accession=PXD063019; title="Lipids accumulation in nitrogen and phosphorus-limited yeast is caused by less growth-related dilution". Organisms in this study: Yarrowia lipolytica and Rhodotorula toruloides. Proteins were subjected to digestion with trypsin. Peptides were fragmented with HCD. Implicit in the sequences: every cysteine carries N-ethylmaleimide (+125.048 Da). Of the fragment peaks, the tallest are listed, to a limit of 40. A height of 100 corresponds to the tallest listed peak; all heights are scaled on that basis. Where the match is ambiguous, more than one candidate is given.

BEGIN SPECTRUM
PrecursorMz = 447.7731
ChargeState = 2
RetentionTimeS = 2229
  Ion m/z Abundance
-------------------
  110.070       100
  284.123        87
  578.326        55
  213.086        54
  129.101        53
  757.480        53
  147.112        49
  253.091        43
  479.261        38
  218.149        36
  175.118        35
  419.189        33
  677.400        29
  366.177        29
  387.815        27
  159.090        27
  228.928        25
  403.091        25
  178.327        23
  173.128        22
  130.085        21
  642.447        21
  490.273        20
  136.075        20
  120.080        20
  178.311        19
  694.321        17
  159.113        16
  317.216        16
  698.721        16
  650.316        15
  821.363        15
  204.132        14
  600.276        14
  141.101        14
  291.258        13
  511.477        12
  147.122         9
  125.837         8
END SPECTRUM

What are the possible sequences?
HDLIVVAK (confidence 0.99)

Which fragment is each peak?
110.070 [immonium H], 129.101 [y1-H2O+], 130.085 [y1-NH3+], 147.112 [y1+], 218.149 [y2+], 253.091 [b2+], 317.216 [y3+], 366.177 [b3+], 479.261 [b4+], 578.326 [b5+], 642.447 [y6+], 677.400 [b6+], 757.480 [y7+]

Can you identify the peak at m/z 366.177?
m/z 366.177 is b3+: the first 3 residues (HDL), charge 1+.

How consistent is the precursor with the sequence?
The mass error is -2.0 ppm, as the calculated m/z is 447.7740.

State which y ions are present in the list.
y1, y2, y3, y6 and y7.

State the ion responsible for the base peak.
The peak at m/z 110.070 is assigned to immonium H, which represents the immonium ion of histidine.